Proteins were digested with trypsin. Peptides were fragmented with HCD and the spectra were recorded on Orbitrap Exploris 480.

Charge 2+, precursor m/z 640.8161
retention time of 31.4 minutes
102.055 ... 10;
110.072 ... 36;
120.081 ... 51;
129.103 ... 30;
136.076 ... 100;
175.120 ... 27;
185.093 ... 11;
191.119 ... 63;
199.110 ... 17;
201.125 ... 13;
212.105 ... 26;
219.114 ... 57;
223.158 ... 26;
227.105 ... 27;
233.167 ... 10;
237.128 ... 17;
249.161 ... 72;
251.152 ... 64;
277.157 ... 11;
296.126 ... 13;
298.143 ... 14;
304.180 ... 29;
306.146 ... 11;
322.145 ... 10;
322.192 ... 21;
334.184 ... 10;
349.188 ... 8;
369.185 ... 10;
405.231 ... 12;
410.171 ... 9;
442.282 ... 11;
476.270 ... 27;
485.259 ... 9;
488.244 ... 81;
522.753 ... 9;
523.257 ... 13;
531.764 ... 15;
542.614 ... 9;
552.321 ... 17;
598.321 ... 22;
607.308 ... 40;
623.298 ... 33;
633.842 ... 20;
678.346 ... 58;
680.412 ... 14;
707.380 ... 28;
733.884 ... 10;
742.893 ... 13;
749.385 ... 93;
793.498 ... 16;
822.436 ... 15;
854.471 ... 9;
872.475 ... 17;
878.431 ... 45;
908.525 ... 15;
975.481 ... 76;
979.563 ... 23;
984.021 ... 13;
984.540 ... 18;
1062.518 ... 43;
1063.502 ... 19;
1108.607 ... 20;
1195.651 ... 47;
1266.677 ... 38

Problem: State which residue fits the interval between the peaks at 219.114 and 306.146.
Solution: With a residue mass of 87.032, serine (S) matches the gap of 87.032.

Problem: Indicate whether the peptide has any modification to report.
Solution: No, there is none to report.

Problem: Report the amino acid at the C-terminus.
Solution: R, arginine.

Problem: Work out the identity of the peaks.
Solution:
175.12 → y1
405.23 → y3
476.27 → y4
607.31 → y5
678.35 → y6
749.39 → y7
878.43 → y8
975.48 → y9
488.24 → y9^2+
1062.52 → y10
531.76 → y10^2+
219.11 → b2
306.15 → b3
522.75 → y10-18^2+
191.12 → a2
185.09 → SP internal
199.11 → PE-28 internal
227.11 → PE internal
298.14 → PEA internal
102.06 → Imm-E
120.08 → Imm-F

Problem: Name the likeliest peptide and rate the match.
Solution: AFSPEAAMAVMR
P(correct): 99%
Alternatives: -